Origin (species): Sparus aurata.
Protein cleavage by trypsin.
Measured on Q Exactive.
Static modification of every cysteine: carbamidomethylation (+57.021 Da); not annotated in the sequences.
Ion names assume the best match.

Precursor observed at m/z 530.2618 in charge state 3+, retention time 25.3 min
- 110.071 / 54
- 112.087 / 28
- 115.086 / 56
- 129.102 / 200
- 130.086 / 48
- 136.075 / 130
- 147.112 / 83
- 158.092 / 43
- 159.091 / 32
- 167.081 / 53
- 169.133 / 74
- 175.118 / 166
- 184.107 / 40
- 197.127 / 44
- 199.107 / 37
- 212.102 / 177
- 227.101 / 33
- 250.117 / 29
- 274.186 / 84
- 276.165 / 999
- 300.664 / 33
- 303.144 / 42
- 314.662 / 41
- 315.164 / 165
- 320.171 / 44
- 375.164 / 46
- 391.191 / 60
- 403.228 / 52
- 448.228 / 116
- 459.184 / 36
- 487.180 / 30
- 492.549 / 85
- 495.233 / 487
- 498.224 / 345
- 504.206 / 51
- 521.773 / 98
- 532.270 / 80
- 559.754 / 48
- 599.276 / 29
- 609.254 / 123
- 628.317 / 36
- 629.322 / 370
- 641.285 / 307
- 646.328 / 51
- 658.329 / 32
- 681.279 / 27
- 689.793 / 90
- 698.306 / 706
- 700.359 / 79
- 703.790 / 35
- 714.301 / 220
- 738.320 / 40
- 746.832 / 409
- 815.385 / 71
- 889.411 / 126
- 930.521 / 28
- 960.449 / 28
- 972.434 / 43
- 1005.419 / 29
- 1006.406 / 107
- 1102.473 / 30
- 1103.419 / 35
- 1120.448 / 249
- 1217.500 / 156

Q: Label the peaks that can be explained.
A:
  112.087 immonium R-17
  136.075 immonium Y
  158.092 y1-17
  175.118 y1
  274.186 y2
  303.144 b2-17
  314.662 b5-18(2+)
  315.164 y5(2+)
  320.171 b2
  403.228 y3
  448.228 b3
  532.270 y4
  628.317 b5-18
  629.322 y5
  646.328 b5
  700.359 y6
  815.385 y7
  889.411 b7
  960.449 b8

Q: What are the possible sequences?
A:
#1 YRQPTQDAPEEVR - 0.99

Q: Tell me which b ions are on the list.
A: b2, b3, b5, b7 and b8.